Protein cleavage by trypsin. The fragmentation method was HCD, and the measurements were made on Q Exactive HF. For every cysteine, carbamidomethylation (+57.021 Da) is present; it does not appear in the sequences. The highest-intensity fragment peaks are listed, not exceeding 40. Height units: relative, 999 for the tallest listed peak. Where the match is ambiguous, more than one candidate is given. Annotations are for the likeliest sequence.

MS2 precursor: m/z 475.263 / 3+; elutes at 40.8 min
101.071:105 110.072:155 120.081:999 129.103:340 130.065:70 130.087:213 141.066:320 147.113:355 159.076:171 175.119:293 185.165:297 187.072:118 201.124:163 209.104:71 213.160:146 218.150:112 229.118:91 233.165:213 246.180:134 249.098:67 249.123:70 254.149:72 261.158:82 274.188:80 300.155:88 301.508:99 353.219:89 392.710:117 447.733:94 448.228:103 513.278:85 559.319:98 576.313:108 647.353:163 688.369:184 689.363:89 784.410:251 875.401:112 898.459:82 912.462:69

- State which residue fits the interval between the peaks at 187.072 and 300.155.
  They sit 113.083 apart, and that matches leucine or isoleucine (L/I) (residue mass 113.084).

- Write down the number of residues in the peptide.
  13 amino acid residues.

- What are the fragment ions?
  {"y1+ +K": 147.113, "y2+ +A": 218.150, "y5+ +WAT": 576.313, "y6+ +A": 647.353, "y7+ +H": 784.410, "y7++": 392.710, "y8+ +Q": 912.462, "y9++ +I": 513.278, "b2+ +AD": 187.072, "b3+ +L": 300.155, "y1-H2O+": 129.103, "y1-NH3+": 130.087, "y2-NH3+": 201.124, "y8-H2O++": 447.733, "y8-NH3++": 448.228, "a2+": 159.076, "imm Q": 101.071, "imm H": 110.072}

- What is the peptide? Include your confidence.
  ADLVIQHAWATAK
Certainty: very strong

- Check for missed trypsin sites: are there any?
  None.

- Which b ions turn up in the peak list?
  b2 and b3.